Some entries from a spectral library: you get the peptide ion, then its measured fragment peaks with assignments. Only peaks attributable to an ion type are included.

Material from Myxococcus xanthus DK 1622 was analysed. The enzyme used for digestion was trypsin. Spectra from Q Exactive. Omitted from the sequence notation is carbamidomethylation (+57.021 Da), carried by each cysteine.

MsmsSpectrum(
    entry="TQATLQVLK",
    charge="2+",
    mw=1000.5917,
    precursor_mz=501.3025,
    mass_to_charge=[72.082, 74.061, 84.045, 84.081, 86.097, 101.071, 129.102, 130.086, 147.113, 155.081, 173.092, 187.144, 202.118, 212.103, 213.087, 215.139, 228.135, 230.113, 242.150, 260.197, 283.139, 284.124, 301.150, 341.219, 343.197, 359.265, 414.233, 441.774, 470.298, 487.324, 600.408, 701.454, 754.485, 772.492, 883.529],
    relInt=[139, 1000, 248, 77, 374, 169, 121, 101, 317, 18, 39, 35, 87, 138, 41, 44, 30, 845, 104, 166, 38, 18, 90, 70, 86, 151, 114, 185, 31, 115, 109, 244, 70, 721, 101],
    annotation=["Imm-V", "a1", "Imm-Q-NH3", "Imm-K-NH3", "Imm-L/I", "Imm-Q", "y1-H2O", "y1-NH3", "y1", "int. AT-H2O", "int. AT", "int. TL-CO", "a2", "b2-H2O", "b2-NH3", "int. TL", "int. QV", "b2", "int. LQ", "y2", "b3-H2O", "b3-NH3", "b3", "int. LQV", "int. TLQ", "y3", "int. QATL", "y8-H2O^2+", "y4-NH3", "y4", "y5", "y6", "y7-H2O", "y7", "y8-NH3"]
)
Match confidence: 99%

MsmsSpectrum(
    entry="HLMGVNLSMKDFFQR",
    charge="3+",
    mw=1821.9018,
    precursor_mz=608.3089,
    mass_to_charge=[173.128, 175.119, 183.113, 189.070, 200.139, 201.124, 214.119, 217.136, 223.155, 228.135, 245.130, 251.150, 271.140, 288.137, 302.154, 303.177, 364.180, 402.179, 420.722, 439.213, 450.245, 529.757, 538.280, 597.314, 643.323, 652.323, 712.342, 721.369, 765.407, 786.885, 834.429, 840.439, 843.431, 852.442, 971.474, 1058.508, 1171.589],
    relInt=[161, 513, 101, 132, 51, 154, 96, 139, 1000, 96, 55, 866, 142, 55, 53, 114, 208, 62, 98, 114, 158, 62, 197, 572, 138, 486, 777, 162, 112, 449, 178, 508, 121, 120, 423, 649, 151],
    annotation=["int. LS-CO", "y1", "int. LS-H2O", "int. MG", "int. NL-CO", "int. LS", "int. VN", "int. LM-CO", "a2", "int. NL", "int. LM", "b2", "int. GVN", "int. MGV", "int. LMG", "y2", "b3-H2O", "int. MGVN", "y6^2+", "b4", "y3", "y8^2+", "b5", "y4", "y10^2+", "b6", "y5", "y12^2+", "b7", "y13^2+", "b8-H2O", "y6", "y14^2+", "b8", "y7", "y8", "y9"]
)
Match confidence: 99%

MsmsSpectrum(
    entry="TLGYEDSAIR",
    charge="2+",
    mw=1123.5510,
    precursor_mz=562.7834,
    mass_to_charge=[84.045, 86.097, 102.056, 136.076, 157.134, 158.092, 175.119, 185.129, 187.144, 193.097, 197.129, 215.139, 221.092, 271.176, 272.161, 288.203, 446.273, 690.341, 853.404, 910.426],
    relInt=[32, 1000, 28, 105, 86, 20, 165, 63, 842, 55, 38, 156, 25, 12, 61, 271, 105, 103, 65, 462],
    annotation=["Imm-E-H2O", "Imm-L/I", "Imm-E", "Imm-Y", "int. AI-CO", "y1-NH3", "y1", "int. AI", "a2", "int. GY-CO", "b2-H2O", "b2", "int. GY", "y2-NH3", "b3", "y2", "y4", "y6", "y7", "y8"]
)
Match confidence: 99%